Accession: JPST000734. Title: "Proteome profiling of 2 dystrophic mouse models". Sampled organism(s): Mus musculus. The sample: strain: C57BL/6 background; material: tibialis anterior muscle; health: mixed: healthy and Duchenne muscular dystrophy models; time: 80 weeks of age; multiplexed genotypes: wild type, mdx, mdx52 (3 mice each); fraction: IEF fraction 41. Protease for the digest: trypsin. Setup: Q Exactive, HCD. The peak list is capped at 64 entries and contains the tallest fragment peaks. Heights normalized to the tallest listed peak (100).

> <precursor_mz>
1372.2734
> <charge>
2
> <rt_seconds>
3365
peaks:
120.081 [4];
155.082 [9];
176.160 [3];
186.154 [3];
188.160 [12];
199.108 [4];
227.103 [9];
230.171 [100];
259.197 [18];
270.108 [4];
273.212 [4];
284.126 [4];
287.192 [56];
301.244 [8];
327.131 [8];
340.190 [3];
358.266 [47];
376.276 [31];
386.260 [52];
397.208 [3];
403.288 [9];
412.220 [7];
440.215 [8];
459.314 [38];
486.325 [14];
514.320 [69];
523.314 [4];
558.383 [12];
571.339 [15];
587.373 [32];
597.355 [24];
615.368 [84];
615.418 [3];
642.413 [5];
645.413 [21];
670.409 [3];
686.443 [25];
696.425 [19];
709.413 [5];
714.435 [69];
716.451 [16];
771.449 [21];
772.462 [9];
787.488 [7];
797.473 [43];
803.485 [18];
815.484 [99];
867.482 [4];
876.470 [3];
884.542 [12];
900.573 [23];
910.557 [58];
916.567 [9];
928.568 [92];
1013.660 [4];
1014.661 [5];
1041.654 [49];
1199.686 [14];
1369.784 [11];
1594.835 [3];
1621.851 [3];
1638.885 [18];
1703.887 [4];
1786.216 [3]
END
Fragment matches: 230.171 -> intact tag; 815.484 -> b6; 928.568 -> b7; 615.368 -> b4; 514.320 -> b3; 714.435 -> b5; 910.557 -> b7-H2O; 287.192 -> b1; 386.260 -> b2; 1041.654 -> b8; 358.266 -> a2; 797.473 -> b6-H2O; 459.314 -> y2-CH4SO; 587.373 -> a4; 376.276 -> y1; 686.443 -> a5; 597.355 -> b4-H2O; 900.573 -> a7; 645.413 -> y4-CH4SO; 696.425 -> b5-H2O; 803.485 -> y6-CH4SO; 1638.885 -> y15-CH4SO; 259.197 -> a1; 716.451 -> y5-CH4SO; 1199.686 -> y10-CH4SO; 486.325 -> a3; 558.383 -> y3-CH4SO; 1369.784 -> y12-CH4SO; 155.082 -> PG internal; 916.567 -> y7-CH4SO; 227.103 -> PE internal; 327.131 -> PGDG internal; 440.215 -> PGDGI internal; 787.488 -> a6; 1014.661 -> a8 13C; 709.413 -> y4; 523.314 -> y2; 1013.660 -> a8; 270.108 -> PGD internal; 284.126 -> GPE internal; 867.482 -> y6; 199.108 -> PE-CO internal; 397.208 -> IGPE internal; 340.190 -> PEI internal
Interpretation: (+229.16)-GVQTVTLIPGDGIGPEISASVM(+15.99)K(+229.16) (99%)
Chemical formula: C115[13C]8H209N27[15N]2O38S; Calculated mass: 2742.5243 Da; Error: +2.9 ppm; Share of listed intensity explained: 90%; Cleavages seen: 12 of 22; Measured neutral mass: 2742.532 Da; Termini: one end was not made by the enzyme; Stretches of unproven order: P9-I17, S18-A19, S20-V21